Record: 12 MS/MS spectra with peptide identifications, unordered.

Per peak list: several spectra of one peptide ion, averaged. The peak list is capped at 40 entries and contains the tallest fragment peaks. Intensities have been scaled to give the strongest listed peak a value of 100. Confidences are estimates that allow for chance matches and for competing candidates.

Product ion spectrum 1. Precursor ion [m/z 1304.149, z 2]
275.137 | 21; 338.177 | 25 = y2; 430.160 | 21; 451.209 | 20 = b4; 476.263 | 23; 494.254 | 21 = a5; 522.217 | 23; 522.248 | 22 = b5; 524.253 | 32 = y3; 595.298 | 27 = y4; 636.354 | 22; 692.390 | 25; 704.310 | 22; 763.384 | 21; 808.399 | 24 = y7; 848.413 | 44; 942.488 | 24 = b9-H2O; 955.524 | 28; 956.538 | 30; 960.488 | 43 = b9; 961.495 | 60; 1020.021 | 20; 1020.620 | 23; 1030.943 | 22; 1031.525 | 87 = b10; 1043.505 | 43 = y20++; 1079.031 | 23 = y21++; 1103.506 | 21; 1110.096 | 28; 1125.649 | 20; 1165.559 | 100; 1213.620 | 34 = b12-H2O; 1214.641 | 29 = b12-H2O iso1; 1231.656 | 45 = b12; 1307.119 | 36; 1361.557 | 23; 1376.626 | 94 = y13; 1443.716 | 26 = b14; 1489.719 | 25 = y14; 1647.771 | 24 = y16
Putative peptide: SSYIAPDLLASIPDPGAMAAAAWYR (prob. 90%)
Molecular formula: C119H179N29O35S

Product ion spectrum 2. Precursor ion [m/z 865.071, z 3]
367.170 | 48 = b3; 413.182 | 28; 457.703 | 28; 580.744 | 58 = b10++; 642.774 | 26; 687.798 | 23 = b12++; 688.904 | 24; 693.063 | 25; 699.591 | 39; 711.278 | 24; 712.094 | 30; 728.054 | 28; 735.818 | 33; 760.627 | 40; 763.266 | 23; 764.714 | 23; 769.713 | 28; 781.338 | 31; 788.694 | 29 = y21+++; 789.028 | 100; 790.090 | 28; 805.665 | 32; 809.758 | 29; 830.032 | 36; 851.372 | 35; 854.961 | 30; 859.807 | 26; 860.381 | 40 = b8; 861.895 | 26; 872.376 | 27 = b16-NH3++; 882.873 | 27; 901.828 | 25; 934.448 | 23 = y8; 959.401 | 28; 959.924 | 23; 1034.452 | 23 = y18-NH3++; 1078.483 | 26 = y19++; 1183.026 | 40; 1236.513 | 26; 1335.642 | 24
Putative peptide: TQHAATSYYHVDDIGTVGC[Carbamidomethyl]EQLK (prob. 90%)
Molecular formula: C111H169N31O39S

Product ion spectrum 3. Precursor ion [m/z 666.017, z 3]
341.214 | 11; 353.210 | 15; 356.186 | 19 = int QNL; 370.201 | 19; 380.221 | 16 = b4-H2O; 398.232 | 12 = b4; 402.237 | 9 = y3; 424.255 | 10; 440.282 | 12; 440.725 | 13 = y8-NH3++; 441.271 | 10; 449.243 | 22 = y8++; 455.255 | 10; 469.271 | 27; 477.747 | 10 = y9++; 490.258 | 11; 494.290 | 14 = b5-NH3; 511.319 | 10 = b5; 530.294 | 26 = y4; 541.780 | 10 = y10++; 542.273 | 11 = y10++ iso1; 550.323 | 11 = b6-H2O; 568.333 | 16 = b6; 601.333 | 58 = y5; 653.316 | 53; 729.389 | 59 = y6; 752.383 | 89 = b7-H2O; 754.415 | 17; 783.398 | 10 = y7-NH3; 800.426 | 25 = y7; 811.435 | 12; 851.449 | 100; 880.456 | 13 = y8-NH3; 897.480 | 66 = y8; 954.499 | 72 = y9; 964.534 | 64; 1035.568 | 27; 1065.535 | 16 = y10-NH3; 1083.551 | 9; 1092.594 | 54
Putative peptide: QIGVIGW[Oxidation]GSQGPAQAQNLR (prob. 99%)
Molecular formula: C86H138N28O27

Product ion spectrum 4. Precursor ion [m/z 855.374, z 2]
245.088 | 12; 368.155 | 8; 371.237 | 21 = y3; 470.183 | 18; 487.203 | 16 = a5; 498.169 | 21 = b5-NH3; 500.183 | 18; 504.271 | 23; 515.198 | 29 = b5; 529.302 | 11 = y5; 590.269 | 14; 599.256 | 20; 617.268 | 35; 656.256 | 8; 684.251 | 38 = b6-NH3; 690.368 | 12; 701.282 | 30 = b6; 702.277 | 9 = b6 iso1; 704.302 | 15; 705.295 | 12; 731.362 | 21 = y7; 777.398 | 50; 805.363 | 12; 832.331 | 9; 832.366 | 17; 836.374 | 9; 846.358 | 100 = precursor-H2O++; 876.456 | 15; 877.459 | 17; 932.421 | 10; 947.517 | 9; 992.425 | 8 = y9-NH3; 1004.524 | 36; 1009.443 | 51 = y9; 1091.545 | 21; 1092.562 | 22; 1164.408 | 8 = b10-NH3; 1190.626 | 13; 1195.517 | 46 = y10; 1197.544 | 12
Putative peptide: QDN[Deamidated]GVWYDDSSAPVR (prob. 90%)
Molecular formula: C73H104N20O28

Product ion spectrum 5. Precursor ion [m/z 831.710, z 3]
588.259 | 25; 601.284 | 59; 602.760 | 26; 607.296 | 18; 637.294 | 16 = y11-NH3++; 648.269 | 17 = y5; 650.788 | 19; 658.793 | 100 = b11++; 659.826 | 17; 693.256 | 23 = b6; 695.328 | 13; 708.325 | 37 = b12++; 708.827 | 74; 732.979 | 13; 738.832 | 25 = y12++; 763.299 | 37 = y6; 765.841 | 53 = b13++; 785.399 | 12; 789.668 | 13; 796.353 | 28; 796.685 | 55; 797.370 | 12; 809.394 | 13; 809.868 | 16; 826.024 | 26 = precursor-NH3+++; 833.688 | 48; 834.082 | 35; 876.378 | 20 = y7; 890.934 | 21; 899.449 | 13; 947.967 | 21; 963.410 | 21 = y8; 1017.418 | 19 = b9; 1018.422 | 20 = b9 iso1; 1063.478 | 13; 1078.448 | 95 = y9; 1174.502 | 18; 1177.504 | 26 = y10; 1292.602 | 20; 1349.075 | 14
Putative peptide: SDN[Deamidated]HHTPQVWLVDSIDDEEQK (prob. 85%)
Molecular formula: C106H157N29O41

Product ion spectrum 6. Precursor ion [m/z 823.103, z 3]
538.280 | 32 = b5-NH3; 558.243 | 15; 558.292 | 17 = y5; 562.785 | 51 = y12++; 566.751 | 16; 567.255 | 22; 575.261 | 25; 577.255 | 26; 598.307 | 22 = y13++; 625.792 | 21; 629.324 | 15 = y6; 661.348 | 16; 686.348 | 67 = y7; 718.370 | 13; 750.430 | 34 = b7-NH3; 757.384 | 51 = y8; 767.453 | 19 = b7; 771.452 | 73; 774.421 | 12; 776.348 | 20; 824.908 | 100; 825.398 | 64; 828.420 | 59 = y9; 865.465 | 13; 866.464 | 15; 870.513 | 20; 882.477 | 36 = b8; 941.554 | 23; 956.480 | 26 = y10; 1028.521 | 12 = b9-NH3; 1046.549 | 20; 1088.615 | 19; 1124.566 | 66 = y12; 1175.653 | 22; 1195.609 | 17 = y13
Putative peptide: QALLELVDYVQAPAQAAGANAPTR (prob. 90%)
Molecular formula: C108H175N31O35

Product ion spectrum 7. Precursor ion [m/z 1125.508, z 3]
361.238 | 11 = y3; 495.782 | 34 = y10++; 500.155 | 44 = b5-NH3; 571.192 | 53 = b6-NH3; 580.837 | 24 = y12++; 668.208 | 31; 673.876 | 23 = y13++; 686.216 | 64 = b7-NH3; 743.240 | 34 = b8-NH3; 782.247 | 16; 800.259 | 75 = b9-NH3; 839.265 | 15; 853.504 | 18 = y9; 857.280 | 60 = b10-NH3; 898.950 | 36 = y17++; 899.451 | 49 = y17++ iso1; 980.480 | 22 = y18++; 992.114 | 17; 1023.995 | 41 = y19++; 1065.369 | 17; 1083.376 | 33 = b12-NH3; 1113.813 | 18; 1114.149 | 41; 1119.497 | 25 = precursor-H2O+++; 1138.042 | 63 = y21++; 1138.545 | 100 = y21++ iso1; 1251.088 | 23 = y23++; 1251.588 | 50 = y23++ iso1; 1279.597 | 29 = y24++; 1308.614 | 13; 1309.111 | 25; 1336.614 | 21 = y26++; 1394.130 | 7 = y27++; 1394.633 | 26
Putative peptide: QSGEDADGGGPEPMSYGDMFWAVHPGGPAILTK (prob. 90%)
Molecular formula: C148H216N38O49S2

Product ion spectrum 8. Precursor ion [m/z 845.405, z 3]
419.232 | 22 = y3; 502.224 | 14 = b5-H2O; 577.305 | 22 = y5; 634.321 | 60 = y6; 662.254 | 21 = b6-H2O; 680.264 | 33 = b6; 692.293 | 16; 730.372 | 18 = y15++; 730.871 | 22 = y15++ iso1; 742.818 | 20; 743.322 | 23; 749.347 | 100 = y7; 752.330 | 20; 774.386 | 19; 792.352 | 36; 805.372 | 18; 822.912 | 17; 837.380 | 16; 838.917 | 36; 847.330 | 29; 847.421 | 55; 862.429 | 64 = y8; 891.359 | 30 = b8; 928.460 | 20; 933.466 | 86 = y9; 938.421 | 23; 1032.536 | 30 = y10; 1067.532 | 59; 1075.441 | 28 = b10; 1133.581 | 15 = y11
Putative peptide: TLMSSC[Carbamidomethyl]PNPSPASATVALDGGTPFR (prob. 90%)
Molecular formula: C107H172N30O37S2

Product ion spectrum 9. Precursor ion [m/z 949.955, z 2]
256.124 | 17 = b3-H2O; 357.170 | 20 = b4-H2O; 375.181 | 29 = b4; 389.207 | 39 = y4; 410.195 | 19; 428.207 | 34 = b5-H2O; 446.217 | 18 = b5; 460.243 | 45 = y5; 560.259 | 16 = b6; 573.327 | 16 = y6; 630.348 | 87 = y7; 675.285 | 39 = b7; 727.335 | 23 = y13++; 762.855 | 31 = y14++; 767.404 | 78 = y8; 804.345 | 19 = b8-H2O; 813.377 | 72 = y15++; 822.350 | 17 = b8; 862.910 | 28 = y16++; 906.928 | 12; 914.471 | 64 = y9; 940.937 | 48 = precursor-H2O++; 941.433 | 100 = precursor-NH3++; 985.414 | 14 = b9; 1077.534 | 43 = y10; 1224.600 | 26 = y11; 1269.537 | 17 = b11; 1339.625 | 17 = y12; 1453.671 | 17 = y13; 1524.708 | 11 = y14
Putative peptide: SSVTANDFYFHGLAGQGK (prob. 99%)
Molecular formula: C85H123N23O27

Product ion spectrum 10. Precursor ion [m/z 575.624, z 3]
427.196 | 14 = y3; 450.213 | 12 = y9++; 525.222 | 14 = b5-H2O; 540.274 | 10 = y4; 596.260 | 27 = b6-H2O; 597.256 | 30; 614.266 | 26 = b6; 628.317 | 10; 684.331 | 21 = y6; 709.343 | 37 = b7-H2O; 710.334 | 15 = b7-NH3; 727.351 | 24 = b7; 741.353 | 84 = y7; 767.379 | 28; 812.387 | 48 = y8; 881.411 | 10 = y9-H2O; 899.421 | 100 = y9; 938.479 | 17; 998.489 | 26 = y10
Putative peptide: QAEVDALVSAGGSIHDR (prob. 99%)
Molecular formula: C71H117N23O27

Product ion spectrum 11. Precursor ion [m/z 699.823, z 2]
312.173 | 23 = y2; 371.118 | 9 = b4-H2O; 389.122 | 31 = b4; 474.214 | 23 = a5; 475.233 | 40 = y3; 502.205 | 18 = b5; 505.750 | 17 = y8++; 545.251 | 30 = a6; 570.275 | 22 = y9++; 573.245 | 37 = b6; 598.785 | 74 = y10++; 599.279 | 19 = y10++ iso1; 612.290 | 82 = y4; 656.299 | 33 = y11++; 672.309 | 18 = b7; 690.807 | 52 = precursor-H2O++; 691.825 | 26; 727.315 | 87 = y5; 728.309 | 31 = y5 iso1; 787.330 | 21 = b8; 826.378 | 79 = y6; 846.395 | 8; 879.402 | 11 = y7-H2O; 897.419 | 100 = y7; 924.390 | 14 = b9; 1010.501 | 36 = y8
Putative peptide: SN[Deamidated]GEIAVDHYHR (prob. 99%)
Molecular formula: C59H87N19O21

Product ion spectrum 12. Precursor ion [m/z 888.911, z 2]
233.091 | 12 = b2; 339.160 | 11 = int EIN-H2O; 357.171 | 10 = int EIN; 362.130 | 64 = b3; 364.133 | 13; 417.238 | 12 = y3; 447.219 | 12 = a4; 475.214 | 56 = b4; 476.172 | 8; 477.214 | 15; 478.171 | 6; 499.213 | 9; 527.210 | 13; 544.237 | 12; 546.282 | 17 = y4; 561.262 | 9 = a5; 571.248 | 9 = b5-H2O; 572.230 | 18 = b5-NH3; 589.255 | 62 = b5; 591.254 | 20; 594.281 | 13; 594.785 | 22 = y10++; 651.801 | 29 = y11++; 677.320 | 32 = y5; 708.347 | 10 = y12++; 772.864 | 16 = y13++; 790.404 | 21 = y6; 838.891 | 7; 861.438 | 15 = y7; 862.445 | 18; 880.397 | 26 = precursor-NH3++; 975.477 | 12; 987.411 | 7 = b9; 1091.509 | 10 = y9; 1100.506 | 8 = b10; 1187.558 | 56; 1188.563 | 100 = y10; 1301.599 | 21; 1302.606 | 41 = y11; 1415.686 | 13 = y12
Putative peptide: TMEINPDN[Deamidated]AIMEELR (prob. 90%) / TMEIN[Deamidated]PDNAIMEELR (prob. 5%)
Localization is not certain.
Molecular formula: C73H121N19O28S2

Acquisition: Source species: Zea mays. Method used for fragmentation: CID.